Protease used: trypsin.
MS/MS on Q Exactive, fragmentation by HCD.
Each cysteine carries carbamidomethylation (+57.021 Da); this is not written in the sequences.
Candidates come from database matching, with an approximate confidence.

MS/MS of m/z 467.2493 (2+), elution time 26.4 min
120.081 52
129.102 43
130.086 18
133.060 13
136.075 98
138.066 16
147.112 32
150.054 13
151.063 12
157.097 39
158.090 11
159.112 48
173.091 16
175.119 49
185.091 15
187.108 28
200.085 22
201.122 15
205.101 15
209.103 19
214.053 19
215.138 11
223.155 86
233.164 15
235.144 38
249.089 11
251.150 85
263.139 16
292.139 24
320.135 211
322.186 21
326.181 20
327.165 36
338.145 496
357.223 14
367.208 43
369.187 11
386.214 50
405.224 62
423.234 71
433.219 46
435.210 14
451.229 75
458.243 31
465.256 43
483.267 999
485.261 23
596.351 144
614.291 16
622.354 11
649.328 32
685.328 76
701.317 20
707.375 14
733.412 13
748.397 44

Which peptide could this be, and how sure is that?
EAHIPPGGR
Confidence: 0.99

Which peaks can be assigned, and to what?
y1-NH3 = 158.09; a2 = 173.09; y1 = 175.12; internal AH = 209.10; internal HI-CO = 223.16; internal HI = 251.15; b3-H2O = 320.14; internal AHI = 322.19; b3 = 338.15; y7^2 = 367.21; y4-NH3 = 369.19; y4 = 386.21; a4 = 423.23; b4-H2O = 433.22; b4 = 451.23; precursor-H2O^2 = 458.24; y5 = 483.27; y6 = 596.35; y7 = 733.41

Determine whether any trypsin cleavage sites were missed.
Zero missed sites.

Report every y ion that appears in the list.
y1, y4, y5, y6 and y7.

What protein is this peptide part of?
Photosystem I P700 chlorophyll a apoprotein A2 (psaB, P56767), residues 306 to 314; it is shared, with other genes numbering 1.